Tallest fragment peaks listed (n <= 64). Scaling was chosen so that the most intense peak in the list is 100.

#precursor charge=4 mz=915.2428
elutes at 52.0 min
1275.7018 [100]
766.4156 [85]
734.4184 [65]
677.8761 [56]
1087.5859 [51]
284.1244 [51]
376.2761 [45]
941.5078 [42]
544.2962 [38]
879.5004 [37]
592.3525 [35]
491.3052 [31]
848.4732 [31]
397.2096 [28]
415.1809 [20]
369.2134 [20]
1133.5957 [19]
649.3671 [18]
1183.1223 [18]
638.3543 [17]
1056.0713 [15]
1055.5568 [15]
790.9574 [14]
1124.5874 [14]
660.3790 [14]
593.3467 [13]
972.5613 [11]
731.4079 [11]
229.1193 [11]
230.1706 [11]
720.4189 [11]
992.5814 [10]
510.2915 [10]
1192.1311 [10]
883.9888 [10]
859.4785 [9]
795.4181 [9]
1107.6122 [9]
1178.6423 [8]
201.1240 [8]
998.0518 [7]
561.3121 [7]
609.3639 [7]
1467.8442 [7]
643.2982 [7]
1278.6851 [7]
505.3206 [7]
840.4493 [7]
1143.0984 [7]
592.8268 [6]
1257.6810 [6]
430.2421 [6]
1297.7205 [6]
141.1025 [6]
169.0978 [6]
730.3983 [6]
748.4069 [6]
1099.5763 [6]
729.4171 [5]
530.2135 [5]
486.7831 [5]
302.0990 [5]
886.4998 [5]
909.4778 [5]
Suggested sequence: [TMT6plex]-GHHVAQLDPLGILDADLDSSVPADIISSTDK[TMT6plex] [99%]
Formula: C154[13C]8H263N39[15N]2O54
Theoretical neutral mass: 3656.9303 Da
Explained intensity: 89%
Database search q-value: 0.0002
Protein: 2-oxoglutarate dehydrogenase complex component E1 (Ogdh, Q5XI78)
Position in protein: 141-171
Protein's organism: Rattus norvegicus
Precursor neutral mass: 3656.942 Da
What each peak is:
y_1 376.2761
y_2 491.3052
y_3 592.3525
y_5 766.4156
y_6 879.5004
y_7 992.5814
y_8 1107.6122
y_9 1178.6423
y_10 1275.7018
y_10++ 638.3543
y_30+++ 1124.5874
b_3 561.3121
b_4 660.3790
b_5 731.4079
b_6 859.4785
b_6++ 430.2421
b_7 972.5613
b_7++ 486.7831
b_8 1087.5859
b_8++ 544.2962
b_9++ 592.8268
b_10 1297.7205
b_10++ 649.3671
b_11++ 677.8761
b_12 1467.8442
b_12++ 734.4184
b_13++ 790.9574
b_14++ 848.4732
b_15++ 883.9888
b_16++ 941.5078
b_17++ 998.0518
b_18++ 1055.5568
b_21++ 1192.1311
y_5-H2O 748.4069
y_10-H2O 1257.6810
b_20-H2O++ 1133.5957
b_21-H2O++ 1183.1223
internal PA-CO 141.1025
internal PA 169.0978
internal IS 201.1240
internal LD 229.1193
internal PAD 284.1244
internal DAD 302.0990
internal PADI 397.2096
internal LDAD 415.1809
internal PADII 510.2915
internal PLGILD 609.3639
intact tag 230.1706

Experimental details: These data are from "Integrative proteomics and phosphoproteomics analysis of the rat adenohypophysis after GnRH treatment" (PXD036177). Sample source (organism): Rattus norvegicus. The sample: material: adenohypophysis; multiplexed conditions: negative control and GnRH (gonadorelin) treated. The digest was prepared with trypsin. Run on Q Exactive HF, fragmented with HCD.